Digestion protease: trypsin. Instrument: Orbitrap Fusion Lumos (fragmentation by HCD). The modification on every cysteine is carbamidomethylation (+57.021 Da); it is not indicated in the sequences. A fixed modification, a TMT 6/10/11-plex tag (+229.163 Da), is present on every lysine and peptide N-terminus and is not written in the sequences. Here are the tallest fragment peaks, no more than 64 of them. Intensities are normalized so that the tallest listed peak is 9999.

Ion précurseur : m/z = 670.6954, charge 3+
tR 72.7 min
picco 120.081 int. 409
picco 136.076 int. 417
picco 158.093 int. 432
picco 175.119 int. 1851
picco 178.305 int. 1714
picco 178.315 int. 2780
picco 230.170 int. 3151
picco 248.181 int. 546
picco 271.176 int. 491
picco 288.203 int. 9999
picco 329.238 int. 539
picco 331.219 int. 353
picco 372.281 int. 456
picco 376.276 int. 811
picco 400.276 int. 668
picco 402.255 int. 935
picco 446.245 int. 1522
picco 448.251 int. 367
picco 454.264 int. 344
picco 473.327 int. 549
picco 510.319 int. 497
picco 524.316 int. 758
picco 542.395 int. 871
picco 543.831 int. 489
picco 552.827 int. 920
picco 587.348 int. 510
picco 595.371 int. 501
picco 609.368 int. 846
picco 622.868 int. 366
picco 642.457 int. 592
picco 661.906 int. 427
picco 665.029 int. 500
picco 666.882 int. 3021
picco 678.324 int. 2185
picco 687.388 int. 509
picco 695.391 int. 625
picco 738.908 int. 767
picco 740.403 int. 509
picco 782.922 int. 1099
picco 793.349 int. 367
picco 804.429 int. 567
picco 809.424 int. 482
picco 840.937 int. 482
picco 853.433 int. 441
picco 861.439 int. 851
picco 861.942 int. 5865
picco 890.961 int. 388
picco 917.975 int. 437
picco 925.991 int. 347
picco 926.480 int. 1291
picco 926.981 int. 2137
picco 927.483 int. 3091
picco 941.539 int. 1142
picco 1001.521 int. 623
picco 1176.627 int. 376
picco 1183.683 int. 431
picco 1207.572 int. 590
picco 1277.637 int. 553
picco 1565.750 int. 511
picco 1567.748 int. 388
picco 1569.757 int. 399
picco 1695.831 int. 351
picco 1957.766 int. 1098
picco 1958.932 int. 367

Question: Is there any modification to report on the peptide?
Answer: Yes; deamidation on N8.

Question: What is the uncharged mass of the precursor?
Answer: (m/z − 1.00728) × 3 = 2009.064 Da.

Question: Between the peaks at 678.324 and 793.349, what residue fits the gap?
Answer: The residue matching the gap of 115.025 is asparagine (N) with deamidation, residue mass 115.027.

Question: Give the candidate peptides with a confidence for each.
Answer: TDKPFGIN(deam)GSMDLR, 99%

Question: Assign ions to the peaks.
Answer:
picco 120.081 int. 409 Imm-F
picco 136.076 int. 417 none
picco 158.093 int. 432 y1-NH3
picco 175.119 int. 1851 y1
picco 178.305 int. 1714 none
picco 178.315 int. 2780 none
picco 230.170 int. 3151 intact tag
picco 248.181 int. 546 none
picco 271.176 int. 491 y2-NH3
picco 288.203 int. 9999 y2
picco 329.238 int. 539 none
picco 331.219 int. 353 b1
picco 372.281 int. 456 none
picco 376.276 int. 811 none
picco 400.276 int. 668 none
picco 402.255 int. 935 b3²⁺
picco 446.245 int. 1522 b2
picco 448.251 int. 367 none
picco 454.264 int. 344 none
picco 473.327 int. 549 none
picco 510.319 int. 497 none
picco 524.316 int. 758 b5²⁺
picco 542.395 int. 871 none
picco 543.831 int. 489 none
picco 552.827 int. 920 b6²⁺
picco 587.348 int. 510 none
picco 595.371 int. 501 none
picco 609.368 int. 846 b7²⁺
picco 622.868 int. 366 none
picco 642.457 int. 592 none
picco 661.906 int. 427 none
picco 665.029 int. 500 none
picco 666.882 int. 3021 b8²⁺
picco 678.324 int. 2185 y6
picco 687.388 int. 509 none
picco 695.391 int. 625 b9²⁺
picco 738.908 int. 767 b10²⁺
picco 740.403 int. 509 none
picco 782.922 int. 1099 y12²⁺
picco 793.349 int. 367 y7
picco 804.429 int. 567 b11²⁺
picco 809.424 int. 482 none
picco 840.937 int. 482 none
picco 853.433 int. 441 b12-NH3²⁺
picco 861.439 int. 851 none
picco 861.942 int. 5865 b12²⁺
picco 890.961 int. 388 none
picco 917.975 int. 437 none
picco 925.991 int. 347 none
picco 926.480 int. 1291 none
picco 926.981 int. 2137 none
picco 927.483 int. 3091 none
picco 941.539 int. 1142 none
picco 1001.521 int. 623 none
picco 1176.627 int. 376 none
picco 1183.683 int. 431 none
picco 1207.572 int. 590 y11
picco 1277.637 int. 553 none
picco 1565.750 int. 511 none
picco 1567.748 int. 388 none
picco 1569.757 int. 399 none
picco 1695.831 int. 351 none
picco 1957.766 int. 1098 none
picco 1958.932 int. 367 none

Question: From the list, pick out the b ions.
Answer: b1, b2, b3, b5, b6, b7, b8, b9, b10, b11 and b12.

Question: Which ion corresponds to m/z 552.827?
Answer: Assignment for m/z 552.827: b6²⁺, i.e. the first 6 residues (TDKPFG), charge 2+.

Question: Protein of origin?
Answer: Photosystem II 10 kDa polypeptide, chloroplastic (PSBR, P27202), residues 49 to 62 (other genes whose proteins hold it: 1).